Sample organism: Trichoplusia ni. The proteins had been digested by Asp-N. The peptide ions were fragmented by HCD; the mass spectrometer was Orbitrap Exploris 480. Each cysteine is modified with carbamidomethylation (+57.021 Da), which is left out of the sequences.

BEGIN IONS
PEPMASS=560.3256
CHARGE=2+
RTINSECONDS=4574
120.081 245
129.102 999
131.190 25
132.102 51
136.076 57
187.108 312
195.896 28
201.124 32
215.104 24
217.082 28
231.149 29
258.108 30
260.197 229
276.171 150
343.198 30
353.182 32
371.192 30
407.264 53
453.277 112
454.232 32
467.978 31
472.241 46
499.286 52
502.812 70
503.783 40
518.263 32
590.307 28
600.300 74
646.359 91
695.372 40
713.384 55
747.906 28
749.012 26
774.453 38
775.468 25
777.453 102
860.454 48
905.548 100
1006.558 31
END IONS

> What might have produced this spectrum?
DVKEQIFKL, probability 0.99

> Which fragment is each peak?
y1 +L at 132.10, y2 +K at 260.20, y3 +F at 407.26, y6 +EQI at 777.45, y7 +K at 905.55, y7++ at 453.28, y8++ +V at 502.81, b2 +DV at 215.10, b3 +K at 343.20, b4 +E at 472.24, b5 +Q at 600.30, b6 +I at 713.38, b7 +F at 860.45, b4-H2O at 454.23, b6-H2O at 695.37, a2 at 187.11, int. EQ at 258.11, int. FK at 276.17, int. EQI-H2O at 353.18, int. EQI at 371.19, int. KEQI at 499.29, int. EQIF at 518.26, imm. F at 120.08

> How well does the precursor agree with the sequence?
The calculated value is m/z 560.3241, and the resulting error is +2.8 ppm.